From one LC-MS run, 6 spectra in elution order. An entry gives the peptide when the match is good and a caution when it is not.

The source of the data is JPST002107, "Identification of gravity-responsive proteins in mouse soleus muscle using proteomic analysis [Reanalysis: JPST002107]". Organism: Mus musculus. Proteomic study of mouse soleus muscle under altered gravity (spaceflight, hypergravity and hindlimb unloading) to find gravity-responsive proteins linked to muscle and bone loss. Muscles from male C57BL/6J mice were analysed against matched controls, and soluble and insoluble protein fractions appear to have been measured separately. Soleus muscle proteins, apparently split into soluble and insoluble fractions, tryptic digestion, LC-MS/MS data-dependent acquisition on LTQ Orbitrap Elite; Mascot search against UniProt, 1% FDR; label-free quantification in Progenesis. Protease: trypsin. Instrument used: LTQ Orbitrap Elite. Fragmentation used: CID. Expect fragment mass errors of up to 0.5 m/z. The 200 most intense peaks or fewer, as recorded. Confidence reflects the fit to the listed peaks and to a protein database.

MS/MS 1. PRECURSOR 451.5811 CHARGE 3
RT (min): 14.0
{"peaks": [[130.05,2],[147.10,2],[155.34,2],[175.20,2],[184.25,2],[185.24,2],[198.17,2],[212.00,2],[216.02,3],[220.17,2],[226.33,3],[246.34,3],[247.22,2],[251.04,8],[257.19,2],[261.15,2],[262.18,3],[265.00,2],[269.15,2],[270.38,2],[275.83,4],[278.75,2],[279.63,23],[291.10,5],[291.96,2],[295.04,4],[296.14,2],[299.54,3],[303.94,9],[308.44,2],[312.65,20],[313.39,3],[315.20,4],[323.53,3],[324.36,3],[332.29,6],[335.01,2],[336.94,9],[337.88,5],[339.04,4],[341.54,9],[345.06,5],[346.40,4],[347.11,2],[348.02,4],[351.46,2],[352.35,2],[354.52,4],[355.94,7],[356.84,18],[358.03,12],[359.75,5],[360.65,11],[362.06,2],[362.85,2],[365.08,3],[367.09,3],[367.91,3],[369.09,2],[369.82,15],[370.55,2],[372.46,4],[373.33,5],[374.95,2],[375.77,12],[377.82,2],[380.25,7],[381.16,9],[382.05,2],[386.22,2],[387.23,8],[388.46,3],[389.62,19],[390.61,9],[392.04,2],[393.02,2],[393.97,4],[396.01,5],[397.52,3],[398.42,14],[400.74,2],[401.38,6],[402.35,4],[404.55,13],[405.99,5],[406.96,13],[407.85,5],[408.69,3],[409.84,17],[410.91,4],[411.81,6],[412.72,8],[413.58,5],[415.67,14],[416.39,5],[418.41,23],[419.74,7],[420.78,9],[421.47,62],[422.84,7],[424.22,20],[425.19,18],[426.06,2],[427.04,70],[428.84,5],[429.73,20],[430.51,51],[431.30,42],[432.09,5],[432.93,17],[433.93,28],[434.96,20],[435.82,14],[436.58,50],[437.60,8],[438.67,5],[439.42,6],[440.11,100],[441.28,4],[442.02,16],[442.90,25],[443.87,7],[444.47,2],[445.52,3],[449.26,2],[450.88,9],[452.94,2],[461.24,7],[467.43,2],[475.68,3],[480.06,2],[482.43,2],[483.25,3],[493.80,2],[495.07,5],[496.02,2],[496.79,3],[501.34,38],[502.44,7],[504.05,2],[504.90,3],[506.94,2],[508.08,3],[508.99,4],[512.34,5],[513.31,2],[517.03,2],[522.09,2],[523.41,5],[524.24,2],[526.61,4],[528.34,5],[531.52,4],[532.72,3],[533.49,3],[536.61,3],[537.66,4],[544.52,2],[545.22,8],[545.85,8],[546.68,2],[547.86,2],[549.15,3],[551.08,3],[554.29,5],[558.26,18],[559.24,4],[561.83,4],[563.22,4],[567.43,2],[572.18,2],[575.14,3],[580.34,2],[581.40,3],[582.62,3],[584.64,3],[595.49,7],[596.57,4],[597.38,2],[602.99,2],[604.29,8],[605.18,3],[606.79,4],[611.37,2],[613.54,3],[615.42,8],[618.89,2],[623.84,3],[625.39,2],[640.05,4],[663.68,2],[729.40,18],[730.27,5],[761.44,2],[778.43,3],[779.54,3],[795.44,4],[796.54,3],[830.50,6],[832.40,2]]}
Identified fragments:
  427.04 b7++
  501.34 y5
  424.22 b3
  312.65 b5++
  729.40 y7
  415.67 y8++
  615.42 y6
  502.44 y5 isotope
  830.50 y8
  730.27 y7 isotope
Proposed peptides:
1. KTH[Carbamidomethyl]VTNNPGTVK	0.35
2. K[Carbamidomethyl]THVTNNPGTVK	0.25
3. [Carbamidomethyl]-KTHVTNNPGTVK	0.10
These differ only in where the modification sits.

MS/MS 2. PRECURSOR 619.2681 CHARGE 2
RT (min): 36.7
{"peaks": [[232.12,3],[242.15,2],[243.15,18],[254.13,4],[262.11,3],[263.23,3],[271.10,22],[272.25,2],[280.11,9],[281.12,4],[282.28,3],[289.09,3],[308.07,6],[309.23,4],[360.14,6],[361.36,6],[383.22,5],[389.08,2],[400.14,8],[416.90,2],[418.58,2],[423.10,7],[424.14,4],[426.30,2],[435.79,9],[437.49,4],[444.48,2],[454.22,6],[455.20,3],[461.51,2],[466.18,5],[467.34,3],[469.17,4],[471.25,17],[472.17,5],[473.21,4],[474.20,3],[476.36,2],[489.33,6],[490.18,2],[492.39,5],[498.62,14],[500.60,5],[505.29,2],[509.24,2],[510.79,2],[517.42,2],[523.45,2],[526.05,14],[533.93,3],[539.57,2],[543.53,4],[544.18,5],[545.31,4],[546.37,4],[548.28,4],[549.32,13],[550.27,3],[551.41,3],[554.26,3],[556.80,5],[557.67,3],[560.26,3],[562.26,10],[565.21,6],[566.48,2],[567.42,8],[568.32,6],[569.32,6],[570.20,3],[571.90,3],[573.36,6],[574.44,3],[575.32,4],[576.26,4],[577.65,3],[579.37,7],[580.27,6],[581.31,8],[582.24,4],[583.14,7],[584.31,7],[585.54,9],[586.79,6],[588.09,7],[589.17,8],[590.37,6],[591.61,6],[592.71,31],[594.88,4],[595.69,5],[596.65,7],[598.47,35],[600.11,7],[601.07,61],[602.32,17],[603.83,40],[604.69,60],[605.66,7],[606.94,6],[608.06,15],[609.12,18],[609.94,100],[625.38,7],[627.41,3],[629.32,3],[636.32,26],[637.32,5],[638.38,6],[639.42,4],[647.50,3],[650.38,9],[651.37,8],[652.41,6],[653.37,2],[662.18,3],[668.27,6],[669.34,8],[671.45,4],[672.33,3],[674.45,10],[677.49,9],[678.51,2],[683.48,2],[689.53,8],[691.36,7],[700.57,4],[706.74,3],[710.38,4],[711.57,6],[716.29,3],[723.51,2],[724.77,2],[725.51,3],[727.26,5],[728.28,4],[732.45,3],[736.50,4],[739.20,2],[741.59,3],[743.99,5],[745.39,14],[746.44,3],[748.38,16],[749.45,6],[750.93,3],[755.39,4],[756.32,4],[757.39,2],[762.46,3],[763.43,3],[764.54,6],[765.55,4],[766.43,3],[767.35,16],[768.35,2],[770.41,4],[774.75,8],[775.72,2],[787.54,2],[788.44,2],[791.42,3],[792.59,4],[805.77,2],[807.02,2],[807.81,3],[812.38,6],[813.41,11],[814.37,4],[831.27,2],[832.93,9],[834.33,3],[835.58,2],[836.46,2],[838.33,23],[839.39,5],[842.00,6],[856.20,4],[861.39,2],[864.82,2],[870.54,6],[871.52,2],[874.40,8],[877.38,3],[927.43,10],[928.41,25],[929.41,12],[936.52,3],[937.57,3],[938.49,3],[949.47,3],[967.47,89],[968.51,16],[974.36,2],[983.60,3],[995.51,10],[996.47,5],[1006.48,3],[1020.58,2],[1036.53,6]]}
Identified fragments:
  609.94 precursor-H2O++
  967.47 y9
  636.32 y6
  838.33 y8
  271.10 b2
  243.15 a2
  471.25 b4
  767.35 y7
  968.51 y9 isotope
  549.32 y5
  454.22 b4-NH3
  637.32 y6 isotope
  839.39 y8 isotope
  383.22 b3-NH3
  472.17 b4 isotope
  254.13 b2-NH3
  877.38 b8
  550.27 y5 isotope
  1006.48 b9
  768.35 y7 isotope
Proposed peptides:
1. [Carbamidomethyl]-NVEAMSGMEGR	0.55

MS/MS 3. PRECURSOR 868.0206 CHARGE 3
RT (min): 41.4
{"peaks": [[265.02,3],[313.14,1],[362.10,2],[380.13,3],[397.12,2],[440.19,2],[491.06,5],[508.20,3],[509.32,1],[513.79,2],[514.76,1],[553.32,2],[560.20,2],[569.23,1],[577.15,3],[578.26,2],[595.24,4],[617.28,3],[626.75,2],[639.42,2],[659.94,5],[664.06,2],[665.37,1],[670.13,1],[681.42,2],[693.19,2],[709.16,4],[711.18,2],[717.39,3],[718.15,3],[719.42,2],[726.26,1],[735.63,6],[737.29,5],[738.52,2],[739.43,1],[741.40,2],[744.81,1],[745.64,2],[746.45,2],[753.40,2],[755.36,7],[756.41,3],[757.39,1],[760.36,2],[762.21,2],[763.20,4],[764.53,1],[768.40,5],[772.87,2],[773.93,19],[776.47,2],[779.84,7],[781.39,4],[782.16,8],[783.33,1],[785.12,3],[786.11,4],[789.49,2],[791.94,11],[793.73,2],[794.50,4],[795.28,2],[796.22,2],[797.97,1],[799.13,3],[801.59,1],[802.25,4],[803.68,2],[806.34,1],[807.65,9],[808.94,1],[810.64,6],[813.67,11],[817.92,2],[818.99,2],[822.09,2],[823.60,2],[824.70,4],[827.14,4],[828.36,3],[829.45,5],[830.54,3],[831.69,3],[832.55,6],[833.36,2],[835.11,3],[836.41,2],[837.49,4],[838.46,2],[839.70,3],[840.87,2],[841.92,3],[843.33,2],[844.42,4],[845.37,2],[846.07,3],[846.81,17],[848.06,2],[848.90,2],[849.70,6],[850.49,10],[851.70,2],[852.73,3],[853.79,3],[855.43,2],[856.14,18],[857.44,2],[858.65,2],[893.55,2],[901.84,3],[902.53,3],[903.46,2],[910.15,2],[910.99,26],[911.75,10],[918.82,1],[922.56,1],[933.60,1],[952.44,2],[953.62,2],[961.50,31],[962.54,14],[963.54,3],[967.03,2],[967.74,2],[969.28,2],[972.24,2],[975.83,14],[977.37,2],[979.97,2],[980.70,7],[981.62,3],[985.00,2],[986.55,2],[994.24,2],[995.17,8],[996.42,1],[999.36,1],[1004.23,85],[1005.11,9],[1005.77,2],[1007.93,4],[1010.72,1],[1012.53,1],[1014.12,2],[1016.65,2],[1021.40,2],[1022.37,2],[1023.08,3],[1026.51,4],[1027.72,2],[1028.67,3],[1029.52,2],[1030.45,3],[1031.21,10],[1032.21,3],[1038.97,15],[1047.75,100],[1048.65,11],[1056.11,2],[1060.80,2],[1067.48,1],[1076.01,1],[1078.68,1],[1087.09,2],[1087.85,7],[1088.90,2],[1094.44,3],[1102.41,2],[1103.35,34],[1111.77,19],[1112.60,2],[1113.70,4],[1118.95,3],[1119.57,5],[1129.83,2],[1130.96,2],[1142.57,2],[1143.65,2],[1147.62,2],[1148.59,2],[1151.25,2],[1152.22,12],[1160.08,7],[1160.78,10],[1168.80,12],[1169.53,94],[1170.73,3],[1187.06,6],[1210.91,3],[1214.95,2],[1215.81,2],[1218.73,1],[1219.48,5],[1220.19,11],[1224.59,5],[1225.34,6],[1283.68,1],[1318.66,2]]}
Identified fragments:
  1047.75 y17++
  1004.23 y16++
  910.99 y14++
  1111.77 y18++
  846.81 y13++
  975.83 y15++
  1168.80 y19++
  813.67 y20+++
  995.17 y16-H2O++
  781.39 b7
  1026.51 y8
  595.24 b5
  380.13 b3
  508.20 b4
  440.19 y3
  681.42 y5
  1318.66 y10
  509.32 b4 isotope
Proposed peptides:
1. YTDQSGEEEEDYESEEQLQHR isolated at M+1	0.70
2. YTDQSGEEEEDYESEEQLQ[Deamidated]HR	0.05
3. YTDQSGEEEEDYESEEQ[Deamidated]LQHR	0.05

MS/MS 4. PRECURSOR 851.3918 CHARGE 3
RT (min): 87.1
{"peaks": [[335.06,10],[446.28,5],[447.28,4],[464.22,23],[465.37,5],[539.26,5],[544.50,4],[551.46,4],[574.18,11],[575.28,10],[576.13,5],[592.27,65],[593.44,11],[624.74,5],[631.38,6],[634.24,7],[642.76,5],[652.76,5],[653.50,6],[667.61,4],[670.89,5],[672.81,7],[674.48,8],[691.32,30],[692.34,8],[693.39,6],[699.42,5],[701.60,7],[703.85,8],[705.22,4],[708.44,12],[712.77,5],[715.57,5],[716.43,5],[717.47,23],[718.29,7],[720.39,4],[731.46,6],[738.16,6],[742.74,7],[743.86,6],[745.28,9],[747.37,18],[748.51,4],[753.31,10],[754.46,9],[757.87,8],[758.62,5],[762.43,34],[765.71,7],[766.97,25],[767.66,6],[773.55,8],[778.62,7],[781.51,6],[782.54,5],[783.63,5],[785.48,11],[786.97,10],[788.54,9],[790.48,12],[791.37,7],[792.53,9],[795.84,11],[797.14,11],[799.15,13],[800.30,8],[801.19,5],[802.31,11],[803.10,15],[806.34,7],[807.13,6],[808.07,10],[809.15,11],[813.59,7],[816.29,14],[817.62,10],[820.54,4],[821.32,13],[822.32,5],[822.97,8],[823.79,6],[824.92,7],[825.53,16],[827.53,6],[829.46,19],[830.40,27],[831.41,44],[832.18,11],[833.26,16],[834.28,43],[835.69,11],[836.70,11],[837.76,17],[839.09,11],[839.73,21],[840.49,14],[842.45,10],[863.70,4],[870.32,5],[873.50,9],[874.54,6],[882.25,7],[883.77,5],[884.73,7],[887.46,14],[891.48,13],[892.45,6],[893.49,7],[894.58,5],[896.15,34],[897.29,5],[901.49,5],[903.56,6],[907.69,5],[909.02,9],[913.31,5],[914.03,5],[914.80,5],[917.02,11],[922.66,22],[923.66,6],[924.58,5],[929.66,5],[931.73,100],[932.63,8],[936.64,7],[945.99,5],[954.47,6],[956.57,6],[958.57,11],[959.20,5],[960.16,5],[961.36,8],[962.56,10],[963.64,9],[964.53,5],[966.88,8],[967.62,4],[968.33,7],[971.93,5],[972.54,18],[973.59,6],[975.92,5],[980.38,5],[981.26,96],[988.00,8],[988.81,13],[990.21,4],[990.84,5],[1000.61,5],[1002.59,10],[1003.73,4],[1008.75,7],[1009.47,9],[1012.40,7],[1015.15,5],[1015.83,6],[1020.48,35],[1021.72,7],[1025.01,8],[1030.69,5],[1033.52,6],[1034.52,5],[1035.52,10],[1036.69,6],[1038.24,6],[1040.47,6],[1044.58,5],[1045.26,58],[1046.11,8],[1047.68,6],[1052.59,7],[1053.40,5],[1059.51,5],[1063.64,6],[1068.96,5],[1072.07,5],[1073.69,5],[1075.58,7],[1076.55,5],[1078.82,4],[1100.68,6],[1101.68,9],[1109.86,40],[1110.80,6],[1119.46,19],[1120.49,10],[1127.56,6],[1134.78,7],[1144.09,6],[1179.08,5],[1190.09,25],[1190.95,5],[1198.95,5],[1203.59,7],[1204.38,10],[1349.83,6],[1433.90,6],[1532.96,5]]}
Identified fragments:
  931.73 b16++
  981.26 b17++
  592.27 y4
  1045.26 b18++
  831.41 b14++
  834.28 b7
  1109.86 b19++
  1020.48 y8
  762.43 y6
  896.15 b15++
  691.32 y5
  766.97 b13++
  717.47 b12++
  464.22 y3
  1119.46 y9
  747.37 b6
  891.48 y7
  708.44 b12-H2O++
  593.44 y4 isotope
  795.84 y13++
  962.56 b8
  1120.49 y9 isotope
  335.06 y2
  757.87 b13-H2O++
  692.34 y5 isotope
  1203.59 b10
  1075.58 b9
  634.24 b5
  892.45 y7 isotope
  1076.55 b9 isotope
  465.37 y3 isotope
  748.51 b6 isotope
Proposed peptides:
1. [Carbamidomethyl]-KM[Oxidation]DADLSQLQTEVEEAVQEC[Carbamidomethyl]R	0.45
2. K[Carbamidomethyl]M[Oxidation]DADLSQLQTEVEEAVQEC[Carbamidomethyl]R	0.15
3. KM[Oxidation]DAD[Carbamidomethyl]LSQLQTEVEEAVQEC[Carbamidomethyl]R	0.05
These differ only in where the modification sits.

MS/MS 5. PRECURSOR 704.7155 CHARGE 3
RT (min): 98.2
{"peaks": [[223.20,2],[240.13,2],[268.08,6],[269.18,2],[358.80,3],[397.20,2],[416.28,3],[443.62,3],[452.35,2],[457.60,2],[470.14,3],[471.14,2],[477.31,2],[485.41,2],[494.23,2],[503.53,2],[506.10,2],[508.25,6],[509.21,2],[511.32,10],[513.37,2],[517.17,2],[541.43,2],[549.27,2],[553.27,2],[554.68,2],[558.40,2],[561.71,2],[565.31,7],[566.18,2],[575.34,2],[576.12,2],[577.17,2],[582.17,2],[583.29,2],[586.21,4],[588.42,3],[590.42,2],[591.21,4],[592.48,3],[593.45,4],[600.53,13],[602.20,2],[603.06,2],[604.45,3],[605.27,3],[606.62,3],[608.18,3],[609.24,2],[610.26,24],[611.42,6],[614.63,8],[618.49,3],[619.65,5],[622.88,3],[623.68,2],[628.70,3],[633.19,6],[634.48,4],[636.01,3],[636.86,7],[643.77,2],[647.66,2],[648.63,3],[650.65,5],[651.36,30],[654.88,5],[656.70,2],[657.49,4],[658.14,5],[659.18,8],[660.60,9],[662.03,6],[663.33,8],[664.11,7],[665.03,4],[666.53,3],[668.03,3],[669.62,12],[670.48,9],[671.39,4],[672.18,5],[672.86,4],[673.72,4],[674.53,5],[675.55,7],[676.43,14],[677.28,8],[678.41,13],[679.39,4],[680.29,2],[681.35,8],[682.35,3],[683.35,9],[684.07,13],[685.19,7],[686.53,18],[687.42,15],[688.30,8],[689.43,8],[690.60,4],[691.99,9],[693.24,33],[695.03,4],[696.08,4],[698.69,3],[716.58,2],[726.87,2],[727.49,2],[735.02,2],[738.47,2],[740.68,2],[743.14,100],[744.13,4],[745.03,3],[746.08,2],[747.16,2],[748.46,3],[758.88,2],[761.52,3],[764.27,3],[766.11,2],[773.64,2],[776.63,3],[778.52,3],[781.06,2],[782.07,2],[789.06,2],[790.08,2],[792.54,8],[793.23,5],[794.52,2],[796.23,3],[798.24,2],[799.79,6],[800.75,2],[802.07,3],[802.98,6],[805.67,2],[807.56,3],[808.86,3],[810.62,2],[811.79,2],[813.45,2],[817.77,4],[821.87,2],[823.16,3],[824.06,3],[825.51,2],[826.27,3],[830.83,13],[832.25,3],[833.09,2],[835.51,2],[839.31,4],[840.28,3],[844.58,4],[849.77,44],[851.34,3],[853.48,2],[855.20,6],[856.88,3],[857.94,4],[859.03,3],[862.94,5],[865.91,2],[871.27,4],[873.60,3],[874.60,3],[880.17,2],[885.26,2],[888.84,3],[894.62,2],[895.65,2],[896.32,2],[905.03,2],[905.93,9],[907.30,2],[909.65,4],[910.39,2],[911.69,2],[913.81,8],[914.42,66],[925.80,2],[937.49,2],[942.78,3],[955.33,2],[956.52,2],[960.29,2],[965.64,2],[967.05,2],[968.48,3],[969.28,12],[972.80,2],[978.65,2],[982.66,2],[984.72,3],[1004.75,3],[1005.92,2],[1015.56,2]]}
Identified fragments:
  743.14 y15++
  914.42 y18++
  849.77 y17++
  651.36 y13++
  610.26 b5-H2O
  600.53 y12++
  511.32 b4-H2O
  905.93 b17++
  681.35 b6-H2O
  611.42 b5-H2O isotope
  416.28 y4
Proposed peptides:
1. [Carbamidomethyl]-EVENVAITALEGLKGDLAGR	0.50
2. E[Carbamidomethyl]VENVAITALEGLKGDLAGR	0.15
3. EVE[Carbamidomethyl]NVAITALEGLKGDLAGR	0.05
These differ only in where the modification sits.

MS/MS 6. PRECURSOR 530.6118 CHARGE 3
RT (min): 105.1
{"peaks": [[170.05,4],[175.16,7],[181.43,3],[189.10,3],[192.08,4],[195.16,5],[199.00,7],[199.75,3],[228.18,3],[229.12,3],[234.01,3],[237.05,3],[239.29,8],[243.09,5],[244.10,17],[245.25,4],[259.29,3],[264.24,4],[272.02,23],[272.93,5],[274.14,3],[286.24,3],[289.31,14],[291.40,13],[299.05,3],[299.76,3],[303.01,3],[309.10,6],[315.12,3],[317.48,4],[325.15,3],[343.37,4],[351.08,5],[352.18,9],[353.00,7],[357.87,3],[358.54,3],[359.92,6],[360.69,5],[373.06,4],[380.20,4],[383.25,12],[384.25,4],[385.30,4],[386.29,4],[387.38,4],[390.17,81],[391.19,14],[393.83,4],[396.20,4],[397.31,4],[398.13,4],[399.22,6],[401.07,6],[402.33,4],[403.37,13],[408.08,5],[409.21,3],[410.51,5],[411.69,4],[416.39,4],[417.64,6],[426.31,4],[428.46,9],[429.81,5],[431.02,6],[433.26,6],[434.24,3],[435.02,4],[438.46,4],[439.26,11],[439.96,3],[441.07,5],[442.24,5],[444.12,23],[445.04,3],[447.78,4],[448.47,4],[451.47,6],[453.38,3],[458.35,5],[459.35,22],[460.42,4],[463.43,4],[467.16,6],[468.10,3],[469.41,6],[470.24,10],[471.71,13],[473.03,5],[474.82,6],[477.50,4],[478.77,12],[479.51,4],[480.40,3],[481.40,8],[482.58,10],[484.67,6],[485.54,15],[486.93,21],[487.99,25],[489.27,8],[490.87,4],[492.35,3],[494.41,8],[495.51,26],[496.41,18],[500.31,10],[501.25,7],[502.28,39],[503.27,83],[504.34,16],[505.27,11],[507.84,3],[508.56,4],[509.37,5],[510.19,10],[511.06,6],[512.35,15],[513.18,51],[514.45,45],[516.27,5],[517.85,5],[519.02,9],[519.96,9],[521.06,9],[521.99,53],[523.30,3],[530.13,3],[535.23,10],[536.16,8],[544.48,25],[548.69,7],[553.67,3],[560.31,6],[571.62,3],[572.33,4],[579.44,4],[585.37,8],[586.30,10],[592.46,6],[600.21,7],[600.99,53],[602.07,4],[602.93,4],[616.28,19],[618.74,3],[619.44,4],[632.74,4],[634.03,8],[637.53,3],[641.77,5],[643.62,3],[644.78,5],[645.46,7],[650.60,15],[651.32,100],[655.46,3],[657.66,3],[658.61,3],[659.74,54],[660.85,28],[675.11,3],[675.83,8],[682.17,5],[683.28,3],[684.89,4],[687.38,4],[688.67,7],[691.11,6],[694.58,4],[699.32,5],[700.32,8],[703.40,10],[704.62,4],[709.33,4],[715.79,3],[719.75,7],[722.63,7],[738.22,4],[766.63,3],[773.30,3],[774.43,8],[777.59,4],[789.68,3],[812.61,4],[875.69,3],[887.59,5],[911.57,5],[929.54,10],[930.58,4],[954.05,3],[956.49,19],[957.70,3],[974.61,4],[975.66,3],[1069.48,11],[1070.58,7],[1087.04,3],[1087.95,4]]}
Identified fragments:
  651.32 b11++
  503.27 y4
  390.17 y3
  659.74 y11++
  600.99 b10++
  487.99 b8++
  544.48 b9++
  272.02 b2
  444.12 b7++
  616.28 y5
  244.10 a2
  504.34 y4 isotope
  391.19 y3 isotope
  289.31 y2
  478.77 b8-H2O++
  1069.48 b9-H2O
  535.23 b9-H2O++
  703.40 y6
  352.18 y6++
  1070.58 b9-H2O isotope
  175.16 y1
  516.27 b4
Proposed peptides:
1. [Carbamidomethyl]-DVMLEELSLLTNR	0.45
2. DVMLE[Carbamidomethyl]ELSLLTNR	0.10
3. D[Carbamidomethyl]VMLEELSLLTNR	0.10
These differ only in where the modification sits.